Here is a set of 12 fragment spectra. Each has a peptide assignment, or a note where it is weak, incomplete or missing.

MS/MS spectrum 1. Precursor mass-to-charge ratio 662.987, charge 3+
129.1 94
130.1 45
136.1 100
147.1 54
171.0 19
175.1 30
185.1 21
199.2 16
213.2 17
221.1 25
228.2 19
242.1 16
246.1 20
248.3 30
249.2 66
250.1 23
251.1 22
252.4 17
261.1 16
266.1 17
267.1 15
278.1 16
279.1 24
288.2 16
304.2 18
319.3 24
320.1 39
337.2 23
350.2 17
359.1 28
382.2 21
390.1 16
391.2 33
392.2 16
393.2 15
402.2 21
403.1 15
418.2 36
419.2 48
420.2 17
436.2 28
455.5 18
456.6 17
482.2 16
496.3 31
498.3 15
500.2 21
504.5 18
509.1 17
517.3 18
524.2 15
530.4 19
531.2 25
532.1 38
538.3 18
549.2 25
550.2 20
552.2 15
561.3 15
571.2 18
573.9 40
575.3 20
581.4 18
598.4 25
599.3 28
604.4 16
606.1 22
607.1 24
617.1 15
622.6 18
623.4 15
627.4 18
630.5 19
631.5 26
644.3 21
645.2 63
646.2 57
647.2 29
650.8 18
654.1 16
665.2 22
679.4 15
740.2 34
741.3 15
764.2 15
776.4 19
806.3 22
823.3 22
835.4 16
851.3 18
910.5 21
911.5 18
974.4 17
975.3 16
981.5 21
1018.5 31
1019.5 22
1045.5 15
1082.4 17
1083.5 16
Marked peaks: {"129.1": "y1-H2O", "136.1": "Imm-Y", "147.1": "y1", "228.2": "y2-H2O", "246.1": "y2", "266.1": "b2", "359.1": "y3", "418.2": "b4-H2O", "419.2": "b4-NH3", "420.2": "b4-NH3 13C", "436.2": "b4", "496.3": "y4", "531.2": "b5-H2O", "549.2": "b5", "740.2": "y6", "741.3": "y6 13C", "974.4": "y8", "1045.5": "y9"}
Putative peptide: QHAVINYDASM(+15.99)DEHLVK isolated at M+1 [98%]
Bond coverage: 10 of 16
From protein: Centrosomal protein of 170 kDa (Cep170, Q6A065)
Protein positions: 42-58
Protein's organism: Mus musculus

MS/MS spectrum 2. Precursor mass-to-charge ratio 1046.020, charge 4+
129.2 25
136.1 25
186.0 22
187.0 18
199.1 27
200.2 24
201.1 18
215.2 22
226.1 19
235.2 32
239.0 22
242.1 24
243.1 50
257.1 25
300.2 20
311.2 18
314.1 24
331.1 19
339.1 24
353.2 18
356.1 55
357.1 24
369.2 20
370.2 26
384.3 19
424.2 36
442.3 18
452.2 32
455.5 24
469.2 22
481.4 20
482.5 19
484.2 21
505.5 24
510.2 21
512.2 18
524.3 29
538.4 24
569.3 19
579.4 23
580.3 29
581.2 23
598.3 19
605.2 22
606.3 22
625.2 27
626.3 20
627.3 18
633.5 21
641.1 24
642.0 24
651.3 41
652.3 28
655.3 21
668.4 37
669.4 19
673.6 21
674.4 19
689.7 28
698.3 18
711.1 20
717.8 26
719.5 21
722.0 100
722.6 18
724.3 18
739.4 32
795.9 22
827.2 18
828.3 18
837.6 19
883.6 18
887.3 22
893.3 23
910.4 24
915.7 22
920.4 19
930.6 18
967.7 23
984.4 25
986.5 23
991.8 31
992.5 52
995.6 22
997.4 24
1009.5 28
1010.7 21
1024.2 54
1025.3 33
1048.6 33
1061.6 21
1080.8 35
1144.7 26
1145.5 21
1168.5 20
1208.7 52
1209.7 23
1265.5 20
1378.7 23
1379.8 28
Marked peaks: {"215.2": "a2", "235.2": "b4^2+", "243.1": "b2", "331.1": "y3", "339.1": "b3-NH3", "356.1": "b3", "452.2": "b4-NH3", "469.2": "b4", "580.3": "b5-NH3", "606.3": "y5", "668.4": "b6", "669.4": "b6 13C", "719.5": "y6", "722.0": "y12^2+", "739.4": "b7", "910.4": "b9", "992.5": "b10-NH3", "995.6": "y17^2+", "1009.5": "b10", "1024.2": "y18^2+", "1048.6": "b11-H2O", "1061.6": "y9", "1080.8": "y19^2+", "1144.7": "y20^2+", "1208.7": "y10 or y21^2+", "1265.5": "b13 or y22^2+"}
Putative peptide: QNLLQAAGNVGQASGELLQQIGESDTDPHFQDVLM(+15.99)QLAK isolated at M+1 [75%]; QNLLQAAGNVGQ(+0.98)ASGELLQQIGESDTDPHFQDVLM(+15.99)QLAK [15%]; QNLLQAAGNVGQASGELLQ(+0.98)QIGESDTDPHFQDVLM(+15.99)QLAK [5%]
From protein: Talin-1 (Tln1, P26039)
Protein positions: 635-673
Protein's organism: Mus musculus

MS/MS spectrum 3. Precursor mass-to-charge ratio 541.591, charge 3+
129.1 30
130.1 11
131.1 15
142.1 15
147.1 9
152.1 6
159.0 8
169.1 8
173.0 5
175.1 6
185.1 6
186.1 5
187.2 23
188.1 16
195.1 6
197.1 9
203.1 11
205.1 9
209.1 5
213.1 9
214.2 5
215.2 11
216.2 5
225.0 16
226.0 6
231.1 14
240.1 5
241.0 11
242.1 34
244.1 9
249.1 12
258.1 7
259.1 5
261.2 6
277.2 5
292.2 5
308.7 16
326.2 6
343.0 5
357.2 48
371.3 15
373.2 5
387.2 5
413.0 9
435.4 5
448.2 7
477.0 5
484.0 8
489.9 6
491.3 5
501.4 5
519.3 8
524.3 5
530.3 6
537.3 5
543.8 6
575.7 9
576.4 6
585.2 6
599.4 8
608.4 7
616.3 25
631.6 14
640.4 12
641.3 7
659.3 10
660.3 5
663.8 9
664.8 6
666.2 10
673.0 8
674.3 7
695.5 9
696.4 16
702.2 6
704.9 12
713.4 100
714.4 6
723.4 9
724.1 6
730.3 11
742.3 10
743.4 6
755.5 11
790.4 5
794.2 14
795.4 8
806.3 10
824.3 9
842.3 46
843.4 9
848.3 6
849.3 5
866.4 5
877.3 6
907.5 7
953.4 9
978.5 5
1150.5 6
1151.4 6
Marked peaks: {"129.1": "y1-H2O", "147.1": "y1", "187.2": "a2", "197.1": "b2-H2O", "215.2": "b2", "244.1": "y2-NH3", "261.2": "y2", "326.2": "b3-H2O", "489.9": "y8^2+", "519.3": "y4-H2O", "530.3": "b5", "537.3": "y4", "543.8": "b10^2+", "575.7": "y10^2+", "599.4": "b11-H2O^2+", "608.4": "b11^2+", "640.4": "y11^2+", "666.2": "y5", "673.0": "b12-H2O^2+", "704.9": "y12^2+", "755.5": "y13^2+", "794.2": "y6", "795.4": "y6 13C", "907.5": "y7", "978.5": "y8", "1150.5": "y10"}
Putative peptide: LTEEGDALKEEM(+15.99)NK [99%]
Bond coverage: 13 of 13
From protein: A-kinase anchor protein 12 (Akap12, Q9WTQ5)
Protein positions: 1653-1666
Protein's organism: Mus musculus

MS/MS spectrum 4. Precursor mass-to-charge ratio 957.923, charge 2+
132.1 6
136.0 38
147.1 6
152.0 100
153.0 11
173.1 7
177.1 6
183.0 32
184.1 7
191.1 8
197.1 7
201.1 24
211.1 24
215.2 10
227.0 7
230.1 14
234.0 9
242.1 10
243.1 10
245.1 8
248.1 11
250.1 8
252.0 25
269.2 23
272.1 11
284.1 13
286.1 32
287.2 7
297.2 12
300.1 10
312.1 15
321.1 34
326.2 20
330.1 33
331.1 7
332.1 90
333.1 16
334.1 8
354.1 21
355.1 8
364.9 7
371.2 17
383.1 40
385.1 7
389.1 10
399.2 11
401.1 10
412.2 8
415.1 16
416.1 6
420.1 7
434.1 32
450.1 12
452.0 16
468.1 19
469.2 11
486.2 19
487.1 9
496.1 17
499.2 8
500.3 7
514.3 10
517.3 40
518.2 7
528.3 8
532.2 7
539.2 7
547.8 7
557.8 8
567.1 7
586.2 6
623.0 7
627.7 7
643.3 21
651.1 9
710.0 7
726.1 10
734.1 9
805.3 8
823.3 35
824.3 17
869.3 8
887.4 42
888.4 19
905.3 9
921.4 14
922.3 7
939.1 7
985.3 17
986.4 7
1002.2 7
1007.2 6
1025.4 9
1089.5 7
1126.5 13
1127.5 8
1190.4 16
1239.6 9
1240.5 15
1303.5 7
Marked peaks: {"147.1": "y1", "201.1": "a2", "211.1": "b2-H2O", "234.0": "y2", "321.1": "y3", "326.2": "b3-H2O", "383.1": "b4-H2O", "401.1": "b4", "420.1": "y4", "486.2": "a5", "496.1": "b5-H2O", "499.2": "y5-H2O", "514.3": "b5", "517.3": "y5", "518.2": "y5 13C", "586.2": "y6-H3PO4", "643.3": "y7-H3PO4", "887.4": "y9-H3PO4", "985.3": "y9", "986.4": "y9 13C", "1002.2": "y10-H3PO4", "1089.5": "y11-H3PO4", "1190.4": "y12-H3PO4", "1303.5": "y13-H3PO4"}
Putative peptide: EVDGLLTSDPM(+15.99)GS(+79.97)PVSSK [98%]
Bond coverage: 8 of 17
From protein: Ataxin-2-like protein (Atxn2l, Q7TQH0)
Protein positions: 585-602
Protein's organism: Mus musculus

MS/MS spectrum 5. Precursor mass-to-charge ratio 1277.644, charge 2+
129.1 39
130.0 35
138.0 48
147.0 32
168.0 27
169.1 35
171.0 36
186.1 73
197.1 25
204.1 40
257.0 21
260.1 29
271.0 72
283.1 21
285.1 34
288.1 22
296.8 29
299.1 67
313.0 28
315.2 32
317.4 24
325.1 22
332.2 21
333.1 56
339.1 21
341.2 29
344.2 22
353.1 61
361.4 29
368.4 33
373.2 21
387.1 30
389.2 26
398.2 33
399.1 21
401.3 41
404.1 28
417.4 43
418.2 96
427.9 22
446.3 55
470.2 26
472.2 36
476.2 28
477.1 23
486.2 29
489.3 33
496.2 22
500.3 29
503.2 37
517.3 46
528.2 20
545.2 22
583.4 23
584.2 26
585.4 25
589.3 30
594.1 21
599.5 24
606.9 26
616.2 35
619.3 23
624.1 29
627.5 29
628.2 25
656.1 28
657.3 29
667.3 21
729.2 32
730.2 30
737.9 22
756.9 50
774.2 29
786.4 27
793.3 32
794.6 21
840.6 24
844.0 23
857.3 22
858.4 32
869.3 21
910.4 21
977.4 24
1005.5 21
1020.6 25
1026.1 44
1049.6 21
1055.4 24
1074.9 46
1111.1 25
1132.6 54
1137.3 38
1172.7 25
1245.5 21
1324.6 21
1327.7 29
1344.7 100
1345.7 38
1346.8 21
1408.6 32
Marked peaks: {"129.1": "b2", "147.0": "y1", "168.0": "b3-H2O", "186.1": "b3", "260.1": "y2", "299.1": "b4", "389.2": "y3", "446.3": "b5", "476.2": "y4", "545.2": "b6", "584.2": "b7-H2O", "589.3": "y5", "793.3": "y7", "840.6": "b10-H2O", "858.4": "b10", "1408.6": "y12"}
Putative peptide: GAGLFVGQAGTADPDKFQGM(+15.99)ISELK isolated at M+1 [98%]
Bond coverage: 13 of 24
From protein: Collagen alpha-1(XVIII) chain (Col18a1, P39061)
Protein positions: 651-675
Protein's organism: Mus musculus

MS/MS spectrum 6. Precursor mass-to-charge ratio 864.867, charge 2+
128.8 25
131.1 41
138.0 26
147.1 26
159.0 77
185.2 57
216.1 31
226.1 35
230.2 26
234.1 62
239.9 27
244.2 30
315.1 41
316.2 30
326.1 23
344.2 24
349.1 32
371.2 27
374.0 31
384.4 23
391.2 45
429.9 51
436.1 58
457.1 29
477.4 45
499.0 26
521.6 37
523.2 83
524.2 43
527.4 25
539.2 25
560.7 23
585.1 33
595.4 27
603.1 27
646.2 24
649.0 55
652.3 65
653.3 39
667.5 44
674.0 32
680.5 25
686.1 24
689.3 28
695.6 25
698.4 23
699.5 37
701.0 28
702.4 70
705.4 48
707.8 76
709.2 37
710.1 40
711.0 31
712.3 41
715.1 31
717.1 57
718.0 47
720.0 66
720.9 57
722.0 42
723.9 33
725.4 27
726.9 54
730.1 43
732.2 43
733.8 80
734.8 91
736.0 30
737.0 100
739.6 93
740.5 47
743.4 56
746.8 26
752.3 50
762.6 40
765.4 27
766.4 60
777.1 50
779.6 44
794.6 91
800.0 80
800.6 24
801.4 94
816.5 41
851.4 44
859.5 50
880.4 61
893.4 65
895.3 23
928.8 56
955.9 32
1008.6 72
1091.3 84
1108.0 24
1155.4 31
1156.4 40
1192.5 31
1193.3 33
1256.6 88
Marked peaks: {"131.1": "a2", "147.1": "y1", "159.0": "b2", "230.2": "b3", "234.1": "y2", "326.1": "b4-H2O", "344.2": "b4", "349.1": "y3", "436.1": "y4", "523.2": "y5", "652.3": "y6", "765.4": "y7", "880.4": "y8", "1008.6": "y9", "1155.4": "y10", "1256.6": "y11"}
Putative peptide: SAANETM(+15.99)QDIESSDSK [99%]
Bond coverage: 14 of 15
From protein: Glutamine and serine-rich protein 1 (Qser1, A0A338P6K9)
Protein positions: 926-941
Protein's organism: Mus musculus

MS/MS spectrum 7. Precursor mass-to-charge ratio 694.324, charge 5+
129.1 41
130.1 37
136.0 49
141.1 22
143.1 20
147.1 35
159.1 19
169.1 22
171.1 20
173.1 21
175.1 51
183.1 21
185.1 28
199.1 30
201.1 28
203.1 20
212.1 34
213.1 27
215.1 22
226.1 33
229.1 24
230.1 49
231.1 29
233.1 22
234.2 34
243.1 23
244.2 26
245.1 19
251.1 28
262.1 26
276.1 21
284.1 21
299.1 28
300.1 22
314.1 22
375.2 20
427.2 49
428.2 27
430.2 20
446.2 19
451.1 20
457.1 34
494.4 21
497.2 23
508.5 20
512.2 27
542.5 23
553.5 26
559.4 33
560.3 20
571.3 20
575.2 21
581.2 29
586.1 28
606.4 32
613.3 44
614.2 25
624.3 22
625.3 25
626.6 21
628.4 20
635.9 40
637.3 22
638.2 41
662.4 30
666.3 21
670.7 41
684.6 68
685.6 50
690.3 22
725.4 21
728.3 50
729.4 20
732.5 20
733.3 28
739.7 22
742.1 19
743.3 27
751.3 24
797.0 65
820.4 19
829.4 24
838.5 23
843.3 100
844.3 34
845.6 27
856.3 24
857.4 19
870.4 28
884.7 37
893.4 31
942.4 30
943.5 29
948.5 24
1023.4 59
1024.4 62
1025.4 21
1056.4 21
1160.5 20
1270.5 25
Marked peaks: {"175.1": "y1", "234.2": "a2", "244.2": "b2-H2O", "262.1": "b2", "375.2": "b3", "427.2": "y3", "512.2": "b4", "613.3": "y5", "625.3": "b5", "635.9": "b11^2+", "684.6": "b12^2+", "728.3": "y6", "729.4": "y6 13C", "733.3": "y19^3+ or b13^2+", "751.3": "y13^2+", "797.0": "b14^2+", "843.3": "y7", "844.3": "y7 13C", "870.4": "b15^2+", "942.4": "y8", "1056.4": "y9", "1270.5": "b11"}
Putative peptide: NFLHLTDKDGEPPQM(+15.99)LLEDSNNVDDSVHDR isolated at M+1 [99%]
Bond coverage: 16 of 29
From protein: Ubiquitin carboxyl-terminal hydrolase 47 (Usp47, Q8BY87)
Protein positions: 123-152
Protein's organism: Mus musculus

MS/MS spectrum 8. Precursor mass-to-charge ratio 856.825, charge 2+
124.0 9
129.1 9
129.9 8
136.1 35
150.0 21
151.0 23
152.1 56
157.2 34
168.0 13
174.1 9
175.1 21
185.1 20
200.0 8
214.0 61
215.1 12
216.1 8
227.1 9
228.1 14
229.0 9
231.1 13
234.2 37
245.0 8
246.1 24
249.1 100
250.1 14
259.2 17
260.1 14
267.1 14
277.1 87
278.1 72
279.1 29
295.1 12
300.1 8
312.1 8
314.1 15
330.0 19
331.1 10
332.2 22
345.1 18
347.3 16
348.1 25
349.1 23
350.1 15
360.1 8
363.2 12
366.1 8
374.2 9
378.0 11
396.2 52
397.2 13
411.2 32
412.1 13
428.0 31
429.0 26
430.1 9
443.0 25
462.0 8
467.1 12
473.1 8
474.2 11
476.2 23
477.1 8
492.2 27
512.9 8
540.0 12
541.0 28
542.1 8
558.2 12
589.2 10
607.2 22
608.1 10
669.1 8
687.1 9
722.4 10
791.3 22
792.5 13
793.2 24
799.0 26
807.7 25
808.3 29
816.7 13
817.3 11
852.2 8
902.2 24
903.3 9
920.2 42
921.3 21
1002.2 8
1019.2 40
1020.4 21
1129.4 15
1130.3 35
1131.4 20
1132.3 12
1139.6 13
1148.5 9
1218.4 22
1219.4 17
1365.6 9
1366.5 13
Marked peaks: no ion series assigned
Putative peptide: no confident match

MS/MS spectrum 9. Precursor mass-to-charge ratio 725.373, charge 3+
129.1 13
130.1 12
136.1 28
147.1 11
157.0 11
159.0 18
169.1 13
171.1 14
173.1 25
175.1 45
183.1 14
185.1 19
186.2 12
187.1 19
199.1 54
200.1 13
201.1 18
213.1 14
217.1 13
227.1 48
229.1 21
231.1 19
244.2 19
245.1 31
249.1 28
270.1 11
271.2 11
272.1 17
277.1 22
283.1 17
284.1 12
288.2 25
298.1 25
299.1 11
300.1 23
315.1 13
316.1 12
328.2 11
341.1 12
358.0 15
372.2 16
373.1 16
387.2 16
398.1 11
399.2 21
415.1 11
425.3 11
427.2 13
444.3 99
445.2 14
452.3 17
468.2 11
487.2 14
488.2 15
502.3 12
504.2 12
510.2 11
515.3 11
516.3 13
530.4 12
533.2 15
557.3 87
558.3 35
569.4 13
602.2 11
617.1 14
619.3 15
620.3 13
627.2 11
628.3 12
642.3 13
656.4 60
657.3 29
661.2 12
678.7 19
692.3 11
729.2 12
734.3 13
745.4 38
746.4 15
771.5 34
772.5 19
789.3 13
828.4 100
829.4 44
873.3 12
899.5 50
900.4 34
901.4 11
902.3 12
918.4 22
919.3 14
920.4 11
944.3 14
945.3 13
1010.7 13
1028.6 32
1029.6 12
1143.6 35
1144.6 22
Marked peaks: {"157.0": "y1-H2O", "175.1": "y1", "199.1": "a2", "227.1": "b2", "271.2": "y2-NH3", "288.2": "y2", "298.1": "b3", "387.2": "y3", "399.2": "b4", "444.3": "y4", "445.2": "y4 13C", "510.2": "b5-H2O", "516.3": "b10^2+", "557.3": "y5", "558.3": "y5 13C", "642.3": "b7", "656.4": "y6", "657.3": "y6 13C", "771.5": "y7", "772.5": "y7 13C", "789.3": "b8", "828.4": "y8", "829.4": "y8 13C", "899.5": "y9", "900.4": "y9 13C", "918.4": "b9", "919.3": "b9 13C", "1028.6": "y10", "1029.6": "y10 13C", "1143.6": "y11", "1144.6": "y11 13C"}
Putative peptide: ILATEGGM(+15.99)ELDEAGDVIGVLR [99%]
Bond coverage: 17 of 20
From protein: Nitric oxide synthase 3 (Nos3, P70313)
Protein positions: 1129-1149
Protein's organism: Mus musculus

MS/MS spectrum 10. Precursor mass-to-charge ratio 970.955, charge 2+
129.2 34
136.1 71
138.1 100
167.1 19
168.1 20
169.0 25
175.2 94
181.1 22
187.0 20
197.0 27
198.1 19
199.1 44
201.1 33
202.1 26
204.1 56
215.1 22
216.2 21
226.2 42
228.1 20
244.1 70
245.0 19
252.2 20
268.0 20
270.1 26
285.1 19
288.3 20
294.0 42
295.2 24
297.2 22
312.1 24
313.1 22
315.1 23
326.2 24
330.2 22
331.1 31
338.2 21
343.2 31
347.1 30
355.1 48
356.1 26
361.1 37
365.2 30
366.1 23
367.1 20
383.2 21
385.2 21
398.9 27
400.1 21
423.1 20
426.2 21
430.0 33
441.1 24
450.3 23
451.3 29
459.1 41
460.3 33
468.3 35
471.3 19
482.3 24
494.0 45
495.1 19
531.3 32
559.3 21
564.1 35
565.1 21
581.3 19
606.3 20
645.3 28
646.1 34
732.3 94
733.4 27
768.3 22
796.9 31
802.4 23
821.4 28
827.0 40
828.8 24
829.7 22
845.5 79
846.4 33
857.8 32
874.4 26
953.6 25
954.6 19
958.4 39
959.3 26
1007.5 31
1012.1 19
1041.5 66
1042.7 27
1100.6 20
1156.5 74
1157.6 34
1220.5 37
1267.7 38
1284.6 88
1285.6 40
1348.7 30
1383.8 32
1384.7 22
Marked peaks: {"175.2": "y1", "347.1": "b3-H2O", "361.1": "y3", "365.2": "b3", "494.0": "b4", "495.1": "b4 13C", "531.3": "y5", "645.3": "y6", "732.3": "y7", "733.4": "y7 13C", "845.5": "y8", "846.4": "y8 13C", "958.4": "y9", "959.3": "y9 13C", "1220.5": "y11", "1348.7": "y12"}
Putative peptide: YSNEVQDM(+15.99)ILSNAVADR [99%]
Bond coverage: 11 of 16
From protein: Stalled ribosome sensor GCN1 (Gcn1, E9PVA8)
Protein positions: 2505-2521
Protein's organism: Mus musculus

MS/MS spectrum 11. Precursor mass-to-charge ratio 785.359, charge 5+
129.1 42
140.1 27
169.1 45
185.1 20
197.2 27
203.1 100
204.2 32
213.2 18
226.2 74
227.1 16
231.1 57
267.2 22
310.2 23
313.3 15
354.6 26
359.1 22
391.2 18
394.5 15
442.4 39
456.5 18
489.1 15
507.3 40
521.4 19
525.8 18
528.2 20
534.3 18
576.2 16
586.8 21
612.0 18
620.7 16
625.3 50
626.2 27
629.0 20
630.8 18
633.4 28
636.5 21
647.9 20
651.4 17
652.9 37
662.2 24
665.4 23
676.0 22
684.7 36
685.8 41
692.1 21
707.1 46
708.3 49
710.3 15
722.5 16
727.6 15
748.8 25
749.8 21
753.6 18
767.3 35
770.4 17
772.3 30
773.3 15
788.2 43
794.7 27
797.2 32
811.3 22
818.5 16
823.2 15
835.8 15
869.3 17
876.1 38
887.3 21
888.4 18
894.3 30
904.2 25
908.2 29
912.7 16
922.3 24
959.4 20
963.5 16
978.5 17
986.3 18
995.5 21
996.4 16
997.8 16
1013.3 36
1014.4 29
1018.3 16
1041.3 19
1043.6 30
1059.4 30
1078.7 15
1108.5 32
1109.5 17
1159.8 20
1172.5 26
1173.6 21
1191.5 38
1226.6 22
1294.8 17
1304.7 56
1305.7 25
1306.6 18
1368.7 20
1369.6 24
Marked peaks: {"203.1": "a2", "213.2": "b2-H2O", "231.1": "b2", "313.3": "y5^2+", "359.1": "b3", "391.2": "y3", "521.4": "b9^2+", "528.2": "y4", "586.8": "y10^2+", "625.3": "y5", "626.2": "y5 13C", "636.5": "y11^2+", "772.3": "y6", "773.3": "y6 13C", "869.3": "y7-H2O", "887.3": "y7", "894.3": "b8-H2O", "1041.3": "b9", "1059.4": "y9", "1172.5": "y10", "1173.6": "y10 13C", "1191.5": "y21^2+", "1226.6": "y22^2+", "1368.7": "y12"}
Putative peptide: TEQASEEHEQETAAPEHEGTHPKPVLTADM(+15.99)PHSER isolated at M+1 [98%]
Bond coverage: 14 of 34
From protein: A-kinase anchor protein 12 (Akap12, Q9WTQ5)
Protein positions: 1311-1345
Protein's organism: Mus musculus

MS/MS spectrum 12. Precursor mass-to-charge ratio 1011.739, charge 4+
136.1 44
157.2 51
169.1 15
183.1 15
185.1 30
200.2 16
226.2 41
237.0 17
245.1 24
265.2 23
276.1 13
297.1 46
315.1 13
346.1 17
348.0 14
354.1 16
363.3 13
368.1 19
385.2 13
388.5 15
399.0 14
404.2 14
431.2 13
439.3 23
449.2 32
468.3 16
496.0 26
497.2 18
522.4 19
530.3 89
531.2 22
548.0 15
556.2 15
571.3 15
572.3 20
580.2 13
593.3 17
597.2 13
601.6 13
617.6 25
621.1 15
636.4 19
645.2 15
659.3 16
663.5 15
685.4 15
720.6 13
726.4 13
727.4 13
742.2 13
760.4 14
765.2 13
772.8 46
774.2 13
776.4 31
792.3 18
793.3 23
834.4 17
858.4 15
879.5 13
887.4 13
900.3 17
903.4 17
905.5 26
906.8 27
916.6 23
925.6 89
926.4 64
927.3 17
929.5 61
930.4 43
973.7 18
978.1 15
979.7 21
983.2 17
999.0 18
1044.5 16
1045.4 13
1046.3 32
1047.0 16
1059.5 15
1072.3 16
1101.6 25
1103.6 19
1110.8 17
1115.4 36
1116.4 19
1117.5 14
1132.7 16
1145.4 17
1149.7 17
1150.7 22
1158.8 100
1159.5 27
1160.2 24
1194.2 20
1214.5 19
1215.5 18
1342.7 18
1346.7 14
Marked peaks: {"136.1": "Imm-Y", "157.2": "a2", "185.1": "b2", "449.2": "b4", "530.3": "y5", "531.2": "y5 13C", "645.2": "y6", "772.8": "y22^3+", "792.3": "y7", "925.6": "y17^2+", "929.5": "y8", "930.4": "y8 13C", "1044.5": "y9", "1045.4": "y9 13C", "1046.3": "y20^2+", "1115.4": "y10", "1116.4": "y10 13C", "1158.8": "y22^2+", "1194.2": "y23^2+", "1214.5": "y11", "1215.5": "y11 13C", "1342.7": "y12", "1346.7": "y26^2+"}
Putative peptide: AIYTPAQAQYPM(+15.99)TGFAPQAGLPSHSVQVADHFDGNSPR isolated at M+1 [98%]
Bond coverage: 15 of 37
From protein: Uncharacterized protein FLJ45252 homolog (Q6PIU9)
Protein positions: 209-246
Protein's organism: Mus musculus

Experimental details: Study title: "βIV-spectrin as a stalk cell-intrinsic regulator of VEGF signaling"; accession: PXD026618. The origin of the sample is Mus musculus. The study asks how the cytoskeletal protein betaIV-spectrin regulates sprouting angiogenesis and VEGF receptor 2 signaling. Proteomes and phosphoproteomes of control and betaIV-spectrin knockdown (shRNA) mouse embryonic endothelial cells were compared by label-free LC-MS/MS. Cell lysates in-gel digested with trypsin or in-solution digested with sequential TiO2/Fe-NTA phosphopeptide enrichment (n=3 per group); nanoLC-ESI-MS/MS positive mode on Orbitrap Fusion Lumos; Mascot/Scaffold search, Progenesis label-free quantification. Note that the instrument was Orbitrap Fusion Lumos. Expect fragment mass errors of up to 0.5 m/z.